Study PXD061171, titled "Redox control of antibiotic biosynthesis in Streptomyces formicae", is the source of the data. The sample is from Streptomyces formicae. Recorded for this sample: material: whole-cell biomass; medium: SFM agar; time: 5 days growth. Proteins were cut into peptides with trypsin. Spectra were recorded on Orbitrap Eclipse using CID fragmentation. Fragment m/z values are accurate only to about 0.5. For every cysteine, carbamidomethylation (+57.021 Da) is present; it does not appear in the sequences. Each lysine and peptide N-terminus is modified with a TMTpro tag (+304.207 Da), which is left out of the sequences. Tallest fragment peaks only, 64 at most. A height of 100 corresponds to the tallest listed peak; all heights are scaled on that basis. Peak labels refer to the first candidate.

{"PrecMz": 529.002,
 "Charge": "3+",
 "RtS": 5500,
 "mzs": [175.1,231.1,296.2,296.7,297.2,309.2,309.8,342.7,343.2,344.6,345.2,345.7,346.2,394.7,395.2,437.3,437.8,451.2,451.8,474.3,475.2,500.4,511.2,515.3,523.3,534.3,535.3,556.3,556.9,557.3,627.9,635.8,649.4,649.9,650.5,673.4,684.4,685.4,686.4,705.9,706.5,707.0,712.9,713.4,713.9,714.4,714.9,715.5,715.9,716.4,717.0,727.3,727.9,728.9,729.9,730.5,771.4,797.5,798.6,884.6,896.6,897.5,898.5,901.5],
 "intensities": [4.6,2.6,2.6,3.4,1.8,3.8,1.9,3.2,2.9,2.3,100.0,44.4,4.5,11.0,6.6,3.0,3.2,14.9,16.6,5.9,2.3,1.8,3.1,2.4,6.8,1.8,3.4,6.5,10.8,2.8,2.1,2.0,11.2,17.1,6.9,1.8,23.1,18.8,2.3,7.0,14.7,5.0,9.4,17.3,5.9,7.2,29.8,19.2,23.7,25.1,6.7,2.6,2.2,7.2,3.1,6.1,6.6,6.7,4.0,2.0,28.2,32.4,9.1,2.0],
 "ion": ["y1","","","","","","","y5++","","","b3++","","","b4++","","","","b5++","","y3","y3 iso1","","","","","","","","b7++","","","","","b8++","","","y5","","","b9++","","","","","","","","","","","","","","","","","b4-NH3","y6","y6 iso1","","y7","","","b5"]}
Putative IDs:
1) RLDVIPIWLR, probability 0.99
Calculated mass: 1583.9836 Da
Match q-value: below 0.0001
Protein's organism: Streptomyces formicae